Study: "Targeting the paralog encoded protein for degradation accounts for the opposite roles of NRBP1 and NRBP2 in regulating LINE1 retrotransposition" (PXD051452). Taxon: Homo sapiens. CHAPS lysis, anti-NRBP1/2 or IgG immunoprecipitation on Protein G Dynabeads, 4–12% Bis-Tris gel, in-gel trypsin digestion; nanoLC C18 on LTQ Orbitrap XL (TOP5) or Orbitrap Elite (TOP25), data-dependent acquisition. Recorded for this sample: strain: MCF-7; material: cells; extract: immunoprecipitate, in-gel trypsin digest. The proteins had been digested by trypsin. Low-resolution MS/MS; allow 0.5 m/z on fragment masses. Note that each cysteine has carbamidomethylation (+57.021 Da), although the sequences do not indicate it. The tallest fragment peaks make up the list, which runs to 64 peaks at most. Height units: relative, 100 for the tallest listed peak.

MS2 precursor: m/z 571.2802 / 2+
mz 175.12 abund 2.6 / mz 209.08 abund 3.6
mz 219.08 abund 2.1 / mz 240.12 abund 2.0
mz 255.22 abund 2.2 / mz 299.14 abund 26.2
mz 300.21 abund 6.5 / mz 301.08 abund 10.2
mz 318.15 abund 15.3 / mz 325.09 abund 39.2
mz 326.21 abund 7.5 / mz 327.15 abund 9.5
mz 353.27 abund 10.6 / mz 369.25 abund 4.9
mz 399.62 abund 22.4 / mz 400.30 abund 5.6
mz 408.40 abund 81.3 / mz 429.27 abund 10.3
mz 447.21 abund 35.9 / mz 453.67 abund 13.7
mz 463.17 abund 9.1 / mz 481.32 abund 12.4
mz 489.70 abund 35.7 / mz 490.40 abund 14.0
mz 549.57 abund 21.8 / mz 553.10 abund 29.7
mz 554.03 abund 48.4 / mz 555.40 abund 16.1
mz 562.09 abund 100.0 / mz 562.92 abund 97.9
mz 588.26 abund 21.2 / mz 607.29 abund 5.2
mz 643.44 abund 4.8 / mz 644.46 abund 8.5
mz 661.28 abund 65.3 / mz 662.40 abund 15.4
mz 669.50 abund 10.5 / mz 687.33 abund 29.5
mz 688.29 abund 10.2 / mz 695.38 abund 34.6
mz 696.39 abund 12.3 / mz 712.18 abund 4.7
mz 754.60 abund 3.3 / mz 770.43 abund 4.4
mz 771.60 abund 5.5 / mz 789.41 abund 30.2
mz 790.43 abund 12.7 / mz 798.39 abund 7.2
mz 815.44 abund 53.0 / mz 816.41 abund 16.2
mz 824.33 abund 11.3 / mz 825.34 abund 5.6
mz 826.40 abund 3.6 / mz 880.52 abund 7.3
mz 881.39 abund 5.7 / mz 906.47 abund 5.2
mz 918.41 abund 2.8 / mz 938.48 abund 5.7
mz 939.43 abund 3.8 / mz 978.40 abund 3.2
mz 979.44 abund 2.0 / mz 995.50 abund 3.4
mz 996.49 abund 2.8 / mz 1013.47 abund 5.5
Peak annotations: -
Best candidate: unknown